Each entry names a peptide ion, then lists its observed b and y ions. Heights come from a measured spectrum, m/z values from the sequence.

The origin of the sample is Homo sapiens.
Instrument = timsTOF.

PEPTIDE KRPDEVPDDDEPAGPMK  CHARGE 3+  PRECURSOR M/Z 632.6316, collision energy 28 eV
{300.662, 25.6%} = y(6)++ | {363.201, 100.0%} = b(6)++ | {432.228, 28.1%} = y(4) | {469.241, 75.4%} = b(8)++ | {497.283, 28.6%} = b(4) | {503.265, 17.1%} = y(5) | {526.754, 35.2%} = b(9)++ | {584.267, 34.7%} = b(10)++ |
{586.250, 89.0%} = y(11)++ | {600.317, 74.4%} = y(6) | {626.326, 59.8%} = b(5) | {635.785, 44.7%} = y(12)++ | {648.789, 43.7%} = b(11)++ | {725.394, 73.4%} = b(6) | {729.360, 31.2%} = y(7) | {732.834, 50.7%} = b(13)++ |
{806.346, 25.6%} = y(15)++ | {844.387, 36.7%} = y(8) | {937.474, 10.6%} = b(8) | {959.414, 33.2%} = y(9) | {1074.441, 19.1%} = y(10) | {1167.528, 41.2%} = b(10) | {1171.494, 21.1%} = y(11)

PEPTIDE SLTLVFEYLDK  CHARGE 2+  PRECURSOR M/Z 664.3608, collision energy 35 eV
{262.140, 100.0%} = y(2) | {302.171, 98.9%} = b(3) | {375.224, 92.3%} = y(3) | {538.287, 92.3%} = y(4) | {667.330, 83.5%} = y(5) | {790.435, 58.3%} = b(7) | {814.398, 48.3%} = y(6) | {913.467, 52.7%} = y(7) |
{1026.551, 89.0%} = y(8) | {1127.598, 78.0%} = y(9)

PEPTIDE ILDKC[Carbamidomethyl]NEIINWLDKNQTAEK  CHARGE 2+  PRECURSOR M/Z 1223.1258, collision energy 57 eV
{576.299, 100.0%} = y(5) | {690.342, 72.2%} = y(6) | {818.437, 66.7%} = y(7) | {873.413, 66.7%} = b(7) | {933.464, 47.2%} = y(8) | {986.498, 48.6%} = b(8) | {1046.548, 47.2%} = y(9) | {1099.582, 44.4%} = b(9) |
{1346.670, 62.5%} = y(11)

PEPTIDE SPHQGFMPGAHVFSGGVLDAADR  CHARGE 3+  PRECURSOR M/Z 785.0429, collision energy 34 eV
{290.146, 64.4%} = y(2) | {322.151, 62.3%} = b(3) | {432.220, 59.4%} = y(4) | {450.210, 47.6%} = b(4) | {470.211, 35.7%} = b(9)++ | {480.741, 59.4%} = y(10)++ | {547.247, 65.0%} = y(5) | {574.259, 44.8%} = b(11)++ |
{623.793, 93.7%} = b(12)++ | {654.299, 32.9%} = b(6) | {660.331, 39.9%} = y(6) | {672.339, 79.7%} = y(13)++ | {697.327, 26.6%} = b(13)++ | {759.400, 41.3%} = y(7) | {769.354, 100.0%} = b(15)++ | {784.894, 60.8%} = y(16)++ |
{785.340, 69.2%} = b(7) | {797.865, 61.5%} = b(16)++ | {816.421, 51.0%} = y(8) | {873.442, 71.3%} = y(9) | {923.949, 30.1%} = y(18)++ | {939.414, 35.0%} = b(9) | {952.460, 54.5%} = y(19)++ | {960.474, 56.0%} = y(10) |
{961.454, 37.1%} = b(19)++ | {1010.451, 42.7%} = b(10) | {1016.489, 49.7%} = y(20)++ | {1032.491, 46.1%} = b(21)++ | {1085.018, 58.1%} = y(21)++ | {1107.543, 64.4%} = y(11) | {1206.611, 40.6%} = y(12)

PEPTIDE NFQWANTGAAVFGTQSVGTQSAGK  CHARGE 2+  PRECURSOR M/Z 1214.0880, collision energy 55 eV
{262.119, 56.0%} = b(2) | {362.203, 69.0%} = y(4) | {576.257, 100.0%} = b(4) | {647.294, 86.9%} = b(5) | {648.331, 65.5%} = y(7) | {747.400, 33.3%} = y(8) | {834.432, 29.8%} = y(9) | {862.384, 63.1%} = b(7) |
{1063.538, 45.2%} = y(11) | {1120.559, 53.6%} = y(12) | {1160.548, 54.8%} = b(11) | {1267.628, 91.7%} = y(13) | {1364.638, 44.0%} = b(13)

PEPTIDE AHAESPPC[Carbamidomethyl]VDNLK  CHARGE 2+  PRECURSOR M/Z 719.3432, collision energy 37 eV
{209.103, 39.2%} = b(2) | {280.140, 100.0%} = b(3) | {409.183, 43.2%} = b(4) | {496.215, 36.0%} = b(5) | {748.366, 66.4%} = y(6) | {845.419, 40.8%} = y(7) | {942.471, 40.0%} = y(8) | {1029.503, 55.2%} = y(9) |
{1291.574, 44.8%} = b(12)

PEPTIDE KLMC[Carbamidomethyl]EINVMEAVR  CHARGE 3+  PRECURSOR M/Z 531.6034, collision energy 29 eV
{345.224, 44.4%} = y(3) | {373.227, 48.9%} = b(3) | {445.217, 50.6%} = b(7)++ | {474.267, 30.3%} = y(4) | {533.257, 25.9%} = b(4) | {605.308, 100.0%} = y(5) | {662.300, 54.0%} = b(5) | {704.376, 36.5%} = y(6) |
{775.384, 27.0%} = b(6) | {818.419, 23.0%} = y(7) | {889.427, 36.5%} = b(7) | {988.495, 14.1%} = b(8)

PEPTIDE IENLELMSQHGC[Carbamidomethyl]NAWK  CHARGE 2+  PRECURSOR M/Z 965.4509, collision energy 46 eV
{243.134, 33.9%} = b(2) | {333.192, 39.5%} = y(2) | {357.177, 79.1%} = b(3) | {404.229, 51.6%} = y(3) | {470.261, 16.9%} = b(4) | {518.272, 55.7%} = y(4) | {599.304, 65.3%} = b(5) | {678.303, 50.8%} = y(5) |
{712.388, 100.0%} = b(6) | {735.324, 62.9%} = y(6) | {843.428, 18.5%} = b(7) | {872.383, 38.7%} = y(7) | {930.460, 51.6%} = b(8) | {1000.442, 62.9%} = y(8) | {1058.519, 22.6%} = b(9) | {1087.474, 41.9%} = y(9) |
{1195.578, 20.2%} = b(10) | {1218.514, 47.6%} = y(10) | {1331.598, 37.1%} = y(11) | {1460.641, 40.3%} = y(12)

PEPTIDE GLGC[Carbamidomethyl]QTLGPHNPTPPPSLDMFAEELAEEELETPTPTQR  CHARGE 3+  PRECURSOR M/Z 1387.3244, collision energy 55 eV
{303.178, 59.4%} = y(2) | {501.278, 51.0%} = y(4) | {516.224, 99.0%} = b(5) | {699.378, 83.3%} = y(6) | {800.426, 39.6%} = y(7) | {929.469, 45.8%} = y(8) | {1042.553, 55.2%} = y(9) | {1330.628, 56.2%} = b(25)++ |
{1333.632, 28.1%} = b(13) | {1366.146, 71.9%} = b(26)++ | {1429.681, 29.2%} = y(12) | {1430.685, 100.0%} = b(14) | {1513.221, 62.5%} = y(27)++ | {1680.774, 49.0%} = b(31)++

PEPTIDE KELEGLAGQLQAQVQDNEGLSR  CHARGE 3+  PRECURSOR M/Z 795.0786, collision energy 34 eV
{262.151, 62.0%} = y(2) | {432.257, 41.6%} = y(4) | {463.751, 80.5%} = b(9)++ | {500.271, 62.0%} = b(4) | {561.299, 64.6%} = y(5) | {573.281, 56.6%} = y(10)++ | {584.322, 100.0%} = b(11)++ | {619.841, 93.8%} = b(12)++ |
{670.377, 78.8%} = b(6) | {790.369, 38.9%} = y(7) | {797.433, 77.9%} = b(15)++ | {918.428, 78.8%} = y(8) | {976.490, 17.7%} = b(18)++ | {1017.496, 33.6%} = y(9) | {1039.578, 61.1%} = b(10) | {1063.545, 37.2%} = y(20)++

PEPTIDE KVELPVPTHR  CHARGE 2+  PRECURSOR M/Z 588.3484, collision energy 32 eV
{357.213, 14.4%} = b(3) | {470.297, 74.2%} = b(4) | {510.278, 37.3%} = y(4) | {706.399, 100.0%} = y(6) | {819.484, 6.2%} = y(7) | {948.526, 23.9%} = y(8) | {1047.595, 23.9%} = y(9)